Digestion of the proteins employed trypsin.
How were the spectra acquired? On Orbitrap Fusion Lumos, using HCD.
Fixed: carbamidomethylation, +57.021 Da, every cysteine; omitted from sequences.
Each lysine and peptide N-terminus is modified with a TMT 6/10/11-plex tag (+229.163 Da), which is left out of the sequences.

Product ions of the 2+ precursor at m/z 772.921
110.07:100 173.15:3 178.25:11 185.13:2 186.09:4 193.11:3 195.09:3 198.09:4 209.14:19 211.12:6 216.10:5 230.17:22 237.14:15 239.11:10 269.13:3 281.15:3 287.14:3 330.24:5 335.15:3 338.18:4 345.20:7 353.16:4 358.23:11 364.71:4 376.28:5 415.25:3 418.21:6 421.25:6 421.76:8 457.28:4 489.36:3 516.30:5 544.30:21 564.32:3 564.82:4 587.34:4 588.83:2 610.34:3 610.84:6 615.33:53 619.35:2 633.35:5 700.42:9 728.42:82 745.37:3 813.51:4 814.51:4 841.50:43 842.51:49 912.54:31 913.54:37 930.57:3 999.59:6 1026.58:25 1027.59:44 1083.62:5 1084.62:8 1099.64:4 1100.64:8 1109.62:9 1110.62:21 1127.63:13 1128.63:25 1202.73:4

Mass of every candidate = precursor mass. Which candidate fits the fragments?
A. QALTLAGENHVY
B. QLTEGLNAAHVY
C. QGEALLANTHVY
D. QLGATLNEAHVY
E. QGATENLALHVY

C = QGEALLANTHVY. Matched b and y fragment ions: 4 for A, 4 for B, 11 for C, 6 for D and 6 for E.

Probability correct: 99%
Ion assignments: imm(H) at 110.07, internal AL at 185.13, internal AN at 186.09, internal NT-H2O at 198.09, internal HV-CO at 209.14, internal TH-CO at 211.12, internal NT at 216.10, tag ion at 230.17, internal HV at 237.14, internal TH at 239.11, internal ANT-H2O at 269.13, y2 at 281.15, internal ANT at 287.14, a1 at 330.24, internal NTH-H2O at 335.15, internal THV at 338.18, internal NTH at 353.16, b1 at 358.23, b2 at 415.25, y3 at 418.21, a3 at 516.30, b3 at 544.30, a4 at 587.34, b4 at 615.33, a5 at 700.42, b5 at 728.42, a6 at 813.51, b6 at 841.50, b7 at 912.54, b8 at 1026.58, a9 at 1099.64, b9-H2O at 1109.62, b9 at 1127.63